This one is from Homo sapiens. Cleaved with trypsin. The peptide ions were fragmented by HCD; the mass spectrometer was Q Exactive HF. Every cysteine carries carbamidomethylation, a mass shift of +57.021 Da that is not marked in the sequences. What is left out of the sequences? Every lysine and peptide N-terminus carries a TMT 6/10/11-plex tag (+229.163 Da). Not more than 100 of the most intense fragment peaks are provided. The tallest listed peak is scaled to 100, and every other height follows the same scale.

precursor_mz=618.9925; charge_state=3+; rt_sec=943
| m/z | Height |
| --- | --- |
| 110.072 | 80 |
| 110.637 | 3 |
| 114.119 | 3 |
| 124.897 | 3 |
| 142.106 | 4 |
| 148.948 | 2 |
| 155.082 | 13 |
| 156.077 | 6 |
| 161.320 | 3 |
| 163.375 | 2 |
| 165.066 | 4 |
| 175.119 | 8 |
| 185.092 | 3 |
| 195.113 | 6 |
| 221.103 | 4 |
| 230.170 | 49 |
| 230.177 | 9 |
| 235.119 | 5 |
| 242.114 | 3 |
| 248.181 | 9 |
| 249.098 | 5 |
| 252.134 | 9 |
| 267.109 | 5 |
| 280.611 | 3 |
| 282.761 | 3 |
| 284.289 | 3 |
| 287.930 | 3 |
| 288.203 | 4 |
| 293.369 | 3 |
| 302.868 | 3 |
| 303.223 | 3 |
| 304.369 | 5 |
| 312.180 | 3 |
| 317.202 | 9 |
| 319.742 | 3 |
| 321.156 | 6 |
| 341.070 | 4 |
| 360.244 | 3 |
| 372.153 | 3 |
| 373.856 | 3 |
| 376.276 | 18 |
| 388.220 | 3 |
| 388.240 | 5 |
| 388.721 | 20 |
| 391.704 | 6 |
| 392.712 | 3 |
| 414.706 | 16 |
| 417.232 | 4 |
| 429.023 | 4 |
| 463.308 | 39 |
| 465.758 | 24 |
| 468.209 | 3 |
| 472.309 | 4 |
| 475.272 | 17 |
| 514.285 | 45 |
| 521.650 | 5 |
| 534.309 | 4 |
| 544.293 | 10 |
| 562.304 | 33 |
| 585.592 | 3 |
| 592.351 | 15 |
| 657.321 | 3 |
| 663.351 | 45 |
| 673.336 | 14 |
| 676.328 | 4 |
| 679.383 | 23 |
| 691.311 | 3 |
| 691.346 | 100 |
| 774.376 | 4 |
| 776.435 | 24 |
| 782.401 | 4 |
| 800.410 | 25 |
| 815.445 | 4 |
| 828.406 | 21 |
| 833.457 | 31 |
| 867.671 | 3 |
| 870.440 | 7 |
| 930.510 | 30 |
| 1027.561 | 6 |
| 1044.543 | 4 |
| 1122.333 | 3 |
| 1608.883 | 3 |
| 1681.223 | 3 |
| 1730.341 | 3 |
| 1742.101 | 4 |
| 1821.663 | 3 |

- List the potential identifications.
  SASSEHPPGPSESK - high, 99%

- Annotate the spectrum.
  y1 = 376.28 | y2 = 463.31 | y3 = 592.35 | y4 = 679.38 | y5 = 776.44 | y5^2 = 388.72 | y6 = 833.46 | y6^2 = 417.23 | y7 = 930.51 | y7^2 = 465.76 | y8 = 1027.56 | y8^2 = 514.29 | b1 = 317.20 | b2 = 388.24 | b3 = 475.27 | b4 = 562.30 | b5 = 691.35 | b6 = 828.41 | b6^2 = 414.71 | y6-H2O = 815.45 | b4-H2O = 544.29 | b5-H2O = 673.34 | a2 = 360.24 | a4 = 534.31 | a5 = 663.35 | a6 = 800.41 | internal-PG = 155.08 | internal-PS = 185.09 | internal-PP = 195.11 | internal-HP = 235.12 | internal-GPS = 242.11 | internal-EH-H2O = 249.10 | internal-PPG = 252.13 | internal-EH = 267.11 | internal-PGPSE = 468.21 | H immonium = 110.07 | tag ion = 230.17

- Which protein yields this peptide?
  Pleckstrin homology domain-containing family A member 1 (PLEKHA1, Q9HB21), residues 297 to 310.

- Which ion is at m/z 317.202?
  The signal at m/z 317.202 corresponds to b1, namely the first residue (S), charge 1+.